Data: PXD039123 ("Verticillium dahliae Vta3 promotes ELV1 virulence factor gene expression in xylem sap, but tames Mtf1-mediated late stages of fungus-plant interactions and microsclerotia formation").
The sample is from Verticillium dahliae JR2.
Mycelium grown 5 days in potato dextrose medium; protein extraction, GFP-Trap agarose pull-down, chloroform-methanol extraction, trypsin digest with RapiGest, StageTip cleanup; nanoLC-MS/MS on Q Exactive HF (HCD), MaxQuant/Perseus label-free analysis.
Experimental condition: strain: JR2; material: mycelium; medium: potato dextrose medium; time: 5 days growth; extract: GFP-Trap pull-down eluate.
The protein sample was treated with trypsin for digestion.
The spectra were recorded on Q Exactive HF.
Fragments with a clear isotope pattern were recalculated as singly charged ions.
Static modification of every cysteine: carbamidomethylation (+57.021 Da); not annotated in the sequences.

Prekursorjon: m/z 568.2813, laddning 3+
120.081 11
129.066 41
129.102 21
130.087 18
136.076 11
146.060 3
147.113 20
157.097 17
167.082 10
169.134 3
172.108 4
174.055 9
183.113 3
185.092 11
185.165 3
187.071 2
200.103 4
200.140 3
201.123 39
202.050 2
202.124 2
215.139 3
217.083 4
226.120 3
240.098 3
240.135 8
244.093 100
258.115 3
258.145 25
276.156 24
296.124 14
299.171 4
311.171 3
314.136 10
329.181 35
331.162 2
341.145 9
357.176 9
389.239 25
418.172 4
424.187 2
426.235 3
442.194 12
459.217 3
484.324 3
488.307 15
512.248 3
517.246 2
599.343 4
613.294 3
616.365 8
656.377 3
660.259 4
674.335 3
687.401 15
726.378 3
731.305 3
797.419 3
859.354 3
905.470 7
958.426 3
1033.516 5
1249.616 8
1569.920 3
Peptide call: GADIPSEQW(diox)AQVIEK, 0.90
Modified residues: dioxidation on W9
Formula: C74H115N19O27
Calculated mass: 1701.8210 Da
Error: +0.6 ppm
Matched intensity: 74%
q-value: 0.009
Protein match: alcohol dehydrogenase (BJF96_g4110, A0A2J8CIU0)
Position in protein: 2-16
Protein's organism: Verticillium dahliae
Precursor neutral mass: 1701.822 Da
Order taken from the database: G1-A2, S6-Q8
Labelled peaks: 129.066: b2, 129.102: y1-H2O, 130.087: y1-NH3, 147.113: y1, 157.097: internal PS-CO, 167.082: internal PS-H2O, 172.108: internal AQ-CO, 185.092: internal PS, 187.071: internal AD, 200.103: internal AQ, 217.083: internal SE, 244.093: b3, 258.145: y2-H2O, 276.156: y2, 296.124: internal PSE-H2O, 299.171: internal AQV, 314.136: internal PSE, 329.181: a4, 357.176: b4, 389.239: y3, 418.172: internal QW(diox)A, 442.194: internal PSEQ, 488.307: y4, 599.343: y5-NH3, 616.365: y5, 660.259: internal PSEQW(diox), 687.401: y6, 905.470: y7, 1249.616: y10